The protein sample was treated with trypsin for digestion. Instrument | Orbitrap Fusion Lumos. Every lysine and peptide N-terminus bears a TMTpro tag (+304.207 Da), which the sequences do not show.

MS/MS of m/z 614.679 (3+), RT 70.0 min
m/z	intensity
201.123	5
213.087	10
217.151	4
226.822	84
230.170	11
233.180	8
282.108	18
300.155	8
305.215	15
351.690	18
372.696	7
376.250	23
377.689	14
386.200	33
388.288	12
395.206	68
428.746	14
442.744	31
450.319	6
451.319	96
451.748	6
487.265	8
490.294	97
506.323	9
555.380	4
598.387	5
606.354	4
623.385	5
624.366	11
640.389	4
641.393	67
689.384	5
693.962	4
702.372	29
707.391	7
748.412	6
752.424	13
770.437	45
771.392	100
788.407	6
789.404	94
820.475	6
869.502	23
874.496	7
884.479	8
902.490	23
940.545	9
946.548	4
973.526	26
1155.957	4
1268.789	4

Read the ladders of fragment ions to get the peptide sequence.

Converting the precursor at m/z 614.679 (3+) to neutral mass gives 1841.015 Da.

The y-ion series, read from the C-terminus, with a start of 19.018 (water plus a proton):
y1 451.319: +432.301 = K(+304.21)
y2 641.393: +190.074 = W(+3.99)
y3 770.437: +129.044 = E
y4 869.502: +99.065 = V
y5 940.545: +71.043 = A
Intact peptide (MH+) less the final y ion: 901.48 = residues left unassigned

Take a proton (1.007) as the start and read the b series from the N-terminus:
b1 376.250: +375.243 = A with the terminal +304.21
b2 490.294: +114.044 = N
b4 702.372: +212.078 = a mass that would fit D + P
b5 789.404: +87.032 = S
b6 902.490: +113.086 = L/I
b7 973.526: +71.036 = A

Putting the steps together: AN[212.078]SLAVEW[Trp->Kynurenin]K. This is not a full sequence. Each L may be isoleucine.

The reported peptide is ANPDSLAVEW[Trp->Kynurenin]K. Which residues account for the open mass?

The gap of 212.078 is PD, calculated 212.080.
Whole peptide: calculated 1841.018 Da, measured 1841.015.

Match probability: 0.90
Peak labels: 771.392 b5-H2O, 490.294 b2, 451.319 y1, 789.404 b5, 641.393 y2, 770.437 y3, 702.372 b4, 973.526 b7, 869.502 y4, 902.490 b6, 376.250 b1, 305.215 whole tag, 752.424 y3-H2O, 624.366 y2-NH3, 213.087 int. PD, 940.545 y5, 884.479 b6-H2O, 300.155 int. AVE, 874.496 a6, 201.123 int. SL, 623.385 y2-H2O